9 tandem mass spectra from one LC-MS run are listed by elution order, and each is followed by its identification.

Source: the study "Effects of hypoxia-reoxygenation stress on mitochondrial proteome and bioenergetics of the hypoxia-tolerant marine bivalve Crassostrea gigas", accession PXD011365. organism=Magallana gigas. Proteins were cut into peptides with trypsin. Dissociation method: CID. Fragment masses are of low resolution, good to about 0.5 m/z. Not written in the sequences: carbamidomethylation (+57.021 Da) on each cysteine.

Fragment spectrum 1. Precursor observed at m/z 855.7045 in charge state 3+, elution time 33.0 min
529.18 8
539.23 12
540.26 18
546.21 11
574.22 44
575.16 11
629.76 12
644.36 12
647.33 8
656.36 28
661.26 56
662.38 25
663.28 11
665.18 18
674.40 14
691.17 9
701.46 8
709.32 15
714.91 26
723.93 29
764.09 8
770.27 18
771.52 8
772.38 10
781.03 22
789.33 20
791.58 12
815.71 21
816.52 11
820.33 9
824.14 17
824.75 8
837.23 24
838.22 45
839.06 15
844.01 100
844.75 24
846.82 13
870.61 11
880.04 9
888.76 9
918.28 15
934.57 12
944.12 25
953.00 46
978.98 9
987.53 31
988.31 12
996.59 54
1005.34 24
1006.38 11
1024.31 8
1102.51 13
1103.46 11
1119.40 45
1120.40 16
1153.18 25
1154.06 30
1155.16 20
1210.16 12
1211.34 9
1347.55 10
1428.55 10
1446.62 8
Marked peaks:
- y(5), 574.22
- y(5) 13C, 575.16
- b(12)-H2O^2, 629.76
- y(6), 661.26
- y(6) 13C, 662.38
- b(13)-H2O^2, 665.18
- b(13)^2, 674.40
- b(14)-H2O^2, 714.91
- b(14)^2, 723.93
- b(15)^2, 781.03
- y(7), 789.33
- b(16)^2, 824.75
- b(17)^2, 888.76
- y(8), 918.28
- b(18)^2, 953.00
- b(19)-H2O^2, 987.53
- b(19)^2, 996.59
- y(9), 1005.34
- y(9) 13C, 1006.38
- y(10), 1119.40
- y(10) 13C, 1120.40
- b(22)^2, 1153.18
- y(22)^2, 1154.06
- b(13), 1347.55
- b(14)-H2O, 1428.55
- b(14), 1446.62
Top candidate: EEPTKDTSADDSAVNSEQSPTDNK
Match confidence: 90%
Modifications: none | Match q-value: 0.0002

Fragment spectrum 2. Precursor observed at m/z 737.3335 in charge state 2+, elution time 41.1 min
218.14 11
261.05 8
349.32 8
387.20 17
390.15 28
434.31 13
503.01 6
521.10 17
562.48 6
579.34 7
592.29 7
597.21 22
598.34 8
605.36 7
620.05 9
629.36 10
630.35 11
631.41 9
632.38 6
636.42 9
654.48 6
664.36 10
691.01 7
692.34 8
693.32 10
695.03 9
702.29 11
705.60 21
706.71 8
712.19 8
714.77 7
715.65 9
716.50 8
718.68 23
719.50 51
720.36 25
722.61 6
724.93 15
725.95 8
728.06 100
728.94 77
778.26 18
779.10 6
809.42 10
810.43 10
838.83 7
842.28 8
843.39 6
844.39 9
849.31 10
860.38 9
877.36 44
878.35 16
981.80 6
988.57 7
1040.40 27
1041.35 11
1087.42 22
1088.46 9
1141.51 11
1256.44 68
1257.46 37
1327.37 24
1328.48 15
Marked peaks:
- y(2), 218.14
- b(3), 387.20
- y(4), 434.31
- y(5)-H2O, 579.34
- y(5), 597.21
- y(5) 13C, 598.34
- b(5) or b(11)^2, 664.36
- p-H2O^2, 728.06
- b(6), 778.26
- b(6) 13C, 779.10
- y(7), 810.43
- a(7), 849.31
- b(7)-NH3, 860.38
- b(7), 877.36
- b(7) 13C, 878.35
- b(8), 1040.40
- b(8) 13C, 1041.35
- y(9), 1087.42
- y(9) 13C, 1088.46
- b(9), 1141.51
- b(10), 1256.44
- b(10) 13C, 1257.46
- b(11), 1327.37
- b(11) 13C, 1328.48
Top candidate: RDDNYNVYTDAK
Match confidence: 99%
Modifications: none | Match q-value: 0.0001

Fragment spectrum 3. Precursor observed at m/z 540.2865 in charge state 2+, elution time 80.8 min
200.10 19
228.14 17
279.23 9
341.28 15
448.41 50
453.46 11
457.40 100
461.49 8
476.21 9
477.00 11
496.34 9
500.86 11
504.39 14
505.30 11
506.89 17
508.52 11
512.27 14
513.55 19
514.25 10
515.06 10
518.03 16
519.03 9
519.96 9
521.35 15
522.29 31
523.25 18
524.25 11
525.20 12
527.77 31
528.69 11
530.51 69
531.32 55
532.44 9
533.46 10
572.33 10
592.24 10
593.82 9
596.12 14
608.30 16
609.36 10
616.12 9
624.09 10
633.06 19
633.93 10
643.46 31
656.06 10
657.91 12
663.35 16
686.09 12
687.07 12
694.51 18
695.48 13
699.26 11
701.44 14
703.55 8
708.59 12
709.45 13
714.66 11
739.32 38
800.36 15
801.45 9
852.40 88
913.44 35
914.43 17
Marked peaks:
- a(2), 200.10
- b(2), 228.14
- b(3), 341.28
- y(4)-H2O, 476.21
- y(5), 608.30
- y(6), 739.32
- y(7), 852.40
Top candidate: NIIMNTFAR
Match confidence: 98%
Modifications: none | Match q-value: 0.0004

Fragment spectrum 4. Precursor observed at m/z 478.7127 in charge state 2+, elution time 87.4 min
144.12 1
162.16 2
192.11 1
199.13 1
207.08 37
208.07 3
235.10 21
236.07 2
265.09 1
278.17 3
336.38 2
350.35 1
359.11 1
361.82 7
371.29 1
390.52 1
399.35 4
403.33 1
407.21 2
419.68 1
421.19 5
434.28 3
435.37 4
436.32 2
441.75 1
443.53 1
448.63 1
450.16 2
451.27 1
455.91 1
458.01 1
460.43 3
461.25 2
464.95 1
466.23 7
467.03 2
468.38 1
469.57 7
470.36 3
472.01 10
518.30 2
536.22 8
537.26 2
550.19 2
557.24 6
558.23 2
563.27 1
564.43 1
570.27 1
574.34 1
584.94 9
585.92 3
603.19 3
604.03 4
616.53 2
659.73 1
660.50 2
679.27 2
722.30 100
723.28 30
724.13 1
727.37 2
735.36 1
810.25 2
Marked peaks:
- a(2), 207.08
- b(2), 235.10
- y(2), 278.17
- y(5)^2, 361.82
- b(3), 421.19
- y(6)^2, 435.37
- y(4)-H2O, 518.30
- y(4), 536.22
- y(4) 13C, 537.26
- b(4), 550.19
- b(5), 679.27
- y(5), 722.30
- y(5) 13C, 723.28
- b(6), 810.25
Top candidate: SFWEEMK
Match confidence: 99%
Modifications: none | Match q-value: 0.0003

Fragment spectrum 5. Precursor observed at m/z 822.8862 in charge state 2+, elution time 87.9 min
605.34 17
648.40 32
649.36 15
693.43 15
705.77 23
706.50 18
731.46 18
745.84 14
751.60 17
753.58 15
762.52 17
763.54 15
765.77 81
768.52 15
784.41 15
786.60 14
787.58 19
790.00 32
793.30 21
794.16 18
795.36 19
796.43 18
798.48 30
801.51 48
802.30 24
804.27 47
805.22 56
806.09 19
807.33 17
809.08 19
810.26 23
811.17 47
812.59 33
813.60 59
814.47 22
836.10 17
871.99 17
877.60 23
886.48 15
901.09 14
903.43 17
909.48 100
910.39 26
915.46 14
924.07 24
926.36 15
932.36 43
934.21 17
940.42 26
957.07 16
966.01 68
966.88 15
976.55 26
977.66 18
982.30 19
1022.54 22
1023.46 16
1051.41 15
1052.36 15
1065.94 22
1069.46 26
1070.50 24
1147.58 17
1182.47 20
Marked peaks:
- y(5), 648.40
- y(5) 13C, 649.36
- y(6), 811.17
- p-H2O^2, 813.60
- y(7), 940.42
- y(8), 1069.46
- y(9), 1182.47
Top candidate: YADLLEEYKDEEK
Match confidence: 90%
Modifications: none | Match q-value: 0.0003

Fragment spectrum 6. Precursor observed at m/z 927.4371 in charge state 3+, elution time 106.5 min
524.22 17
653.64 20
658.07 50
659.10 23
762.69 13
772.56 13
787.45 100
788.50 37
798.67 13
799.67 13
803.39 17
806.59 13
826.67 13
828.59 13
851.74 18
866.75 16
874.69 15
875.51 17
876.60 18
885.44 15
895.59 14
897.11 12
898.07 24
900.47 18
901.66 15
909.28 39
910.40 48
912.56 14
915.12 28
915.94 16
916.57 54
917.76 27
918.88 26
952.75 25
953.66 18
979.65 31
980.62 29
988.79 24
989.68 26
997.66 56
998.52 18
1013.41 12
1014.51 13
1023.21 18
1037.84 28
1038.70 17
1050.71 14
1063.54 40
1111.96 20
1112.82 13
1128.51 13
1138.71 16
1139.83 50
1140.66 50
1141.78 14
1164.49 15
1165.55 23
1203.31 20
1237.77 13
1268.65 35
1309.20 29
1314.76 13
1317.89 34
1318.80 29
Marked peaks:
- b(16)^2, 866.75
- b(9), 875.51
- b(17)^2, 910.40
- y(20)^2, 1111.96
- y(11), 1164.49
- b(25)^2, 1317.89
Top candidate: ISNSVGFGIPHM[Oxidation]TVCDSQVGGYDVPK
Match confidence: 90%
Modifications: oxidation on M12 | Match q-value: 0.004

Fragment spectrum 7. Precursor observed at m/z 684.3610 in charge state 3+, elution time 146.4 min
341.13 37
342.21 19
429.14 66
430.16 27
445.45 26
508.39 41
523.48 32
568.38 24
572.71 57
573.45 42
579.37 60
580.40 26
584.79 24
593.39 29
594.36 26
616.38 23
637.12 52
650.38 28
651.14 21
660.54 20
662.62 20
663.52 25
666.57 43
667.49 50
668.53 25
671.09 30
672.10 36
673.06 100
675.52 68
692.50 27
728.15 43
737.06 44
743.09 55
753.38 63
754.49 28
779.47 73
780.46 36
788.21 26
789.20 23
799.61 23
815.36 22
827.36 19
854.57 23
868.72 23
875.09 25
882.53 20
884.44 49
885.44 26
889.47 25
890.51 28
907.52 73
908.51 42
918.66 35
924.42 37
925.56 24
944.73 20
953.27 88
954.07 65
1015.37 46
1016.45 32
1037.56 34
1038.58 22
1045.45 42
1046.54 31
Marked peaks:
- b(9)^2, 523.48
- b(10)^2, 572.71
- y(5), 579.37
- y(5) 13C, 580.40
- b(11)^2, 637.12
- y(6), 692.50
- b(13)^2, 737.06
- b(7), 753.38
- b(7) 13C, 754.49
- y(7), 779.47
- y(7) 13C, 780.46
- b(8), 882.53
- y(15)^2, 884.44
- y(8)-H2O, 889.47
- y(8)-NH3, 890.51
- y(8), 907.52
- y(8) 13C, 908.51
- b(17)^2, 953.27
- b(9), 1045.45
- b(9) 13C, 1046.54
Top candidate: GLIKEPDEYVQSIFDGLK
Match confidence: 99%
Modifications: none | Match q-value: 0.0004 | From protein: Methylmalonic aciduria type A-like protein, mitochondrial (A0A8W8KZ12) | Protein positions: 75-92 | Species: Magallana gigas

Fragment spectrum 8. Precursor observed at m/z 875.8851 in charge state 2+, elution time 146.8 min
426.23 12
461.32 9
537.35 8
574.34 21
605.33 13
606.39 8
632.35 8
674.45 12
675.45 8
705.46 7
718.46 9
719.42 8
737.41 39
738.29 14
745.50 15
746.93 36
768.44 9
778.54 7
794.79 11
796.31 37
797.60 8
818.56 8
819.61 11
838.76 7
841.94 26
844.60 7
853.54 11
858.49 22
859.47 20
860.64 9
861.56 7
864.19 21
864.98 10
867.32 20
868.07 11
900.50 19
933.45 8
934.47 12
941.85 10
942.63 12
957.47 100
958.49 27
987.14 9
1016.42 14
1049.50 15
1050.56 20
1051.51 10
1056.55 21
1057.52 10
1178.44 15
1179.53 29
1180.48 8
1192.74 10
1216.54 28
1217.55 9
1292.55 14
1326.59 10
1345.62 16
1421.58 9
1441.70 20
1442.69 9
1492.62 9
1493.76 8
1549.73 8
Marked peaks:
- b(3), 426.23
- y(5), 605.33
- y(6), 718.46
- y(7), 819.61
- y(8), 934.47
- y(9), 1049.50
- y(10), 1178.44
Top candidate: YFDFEDDTLDMALR
Match confidence: 90%
Modifications: none | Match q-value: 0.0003

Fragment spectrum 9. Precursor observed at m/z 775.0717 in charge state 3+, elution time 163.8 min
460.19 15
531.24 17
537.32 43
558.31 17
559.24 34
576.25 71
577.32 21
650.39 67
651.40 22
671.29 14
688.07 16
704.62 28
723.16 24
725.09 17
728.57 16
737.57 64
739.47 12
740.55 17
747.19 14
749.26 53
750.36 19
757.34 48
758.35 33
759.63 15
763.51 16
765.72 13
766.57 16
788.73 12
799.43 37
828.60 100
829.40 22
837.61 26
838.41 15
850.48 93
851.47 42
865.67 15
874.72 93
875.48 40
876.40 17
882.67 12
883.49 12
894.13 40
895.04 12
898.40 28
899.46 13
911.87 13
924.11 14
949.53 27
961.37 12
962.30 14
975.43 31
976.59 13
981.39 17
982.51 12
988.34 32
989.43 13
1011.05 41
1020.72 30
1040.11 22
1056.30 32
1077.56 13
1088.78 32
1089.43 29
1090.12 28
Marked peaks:
- b(4)-NH3, 460.19
- y(5), 537.32
- b(10)^2, 559.24
- b(5), 576.25
- b(5) 13C, 577.32
- y(6), 650.39
- y(6) 13C, 651.40
- b(12)^2, 688.07
- y(13)^2, 725.09
- b(13)^2, 737.57
- b(15)-H2O^2, 828.60
- b(15)^2, 837.61
- y(8), 850.48
- y(8) 13C, 851.47
- y(16)^2, 874.72
- b(16)^2, 894.13
- y(17)^2, 924.11
- y(9), 949.53
- b(17)^2, 975.43
- b(9), 988.34
- b(9) 13C, 989.43
- b(18)^2, 1011.05
- y(10), 1077.56
Top candidate: QGQYVPMAIEEQVTVIYAGVK
Match confidence: 99%
Modifications: none | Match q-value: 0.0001